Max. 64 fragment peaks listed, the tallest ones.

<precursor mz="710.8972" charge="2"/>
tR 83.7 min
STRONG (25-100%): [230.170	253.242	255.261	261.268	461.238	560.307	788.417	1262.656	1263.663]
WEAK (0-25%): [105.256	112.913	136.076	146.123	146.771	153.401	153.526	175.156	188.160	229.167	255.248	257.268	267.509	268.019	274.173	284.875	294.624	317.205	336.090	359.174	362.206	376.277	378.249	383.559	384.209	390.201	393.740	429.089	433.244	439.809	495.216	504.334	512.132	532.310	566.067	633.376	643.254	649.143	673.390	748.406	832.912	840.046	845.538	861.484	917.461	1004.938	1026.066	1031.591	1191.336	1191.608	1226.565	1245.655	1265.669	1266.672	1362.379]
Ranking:
* [TMT6plex]-C[Carbamidomethyl]AVLDEQK[TMT6plex]: 0.99
Mods: a TMT 6/10/11-plex tag on the N-terminus, carbamidomethylation on C1 and a TMT 6/10/11-plex tag on K8 | Elemental formula: C55[13C]8H107N13[15N]2O19S | Bond coverage: 7 of 7 | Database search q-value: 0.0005 | From protein: Rootletin (MGAL_10B030738, A0A8B6DTX0) | Protein positions: 1286-1293 | Protein's organism: Mytilus galloprovincialis | Residues whose order the peaks leave open: none
Fragment annotation: 230.170 is tag ion | 788.417 is b5 | 560.307 is b3 | 461.238 is b2 | 390.201 is b1 | 633.376 is y3 | 917.461 is b6 | 376.277 is y1 | 673.390 is b4 | 362.206 is a1 | 1031.591 is y7 | 861.484 is y5 | 504.334 is y2 | 532.310 is a3 | 748.406 is y4 | 433.244 is a2

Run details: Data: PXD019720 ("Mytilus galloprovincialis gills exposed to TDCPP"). The sample was sourced from Mytilus galloprovincialis. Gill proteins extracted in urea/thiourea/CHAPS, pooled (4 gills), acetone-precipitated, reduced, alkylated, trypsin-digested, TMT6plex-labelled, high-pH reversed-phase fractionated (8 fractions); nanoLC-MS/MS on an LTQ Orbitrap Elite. Experimental condition: run type: fraction series; material: gills; mixed conditions: control, solvent control (acetone) and TDCPP 10 µg/L at 7 and 28 days; extract: high pH reversed-phase peptide fraction; fraction: fraction 3. Peptides were generated by digestion with trypsin. Analysis was carried out on LTQ Orbitrap Elite.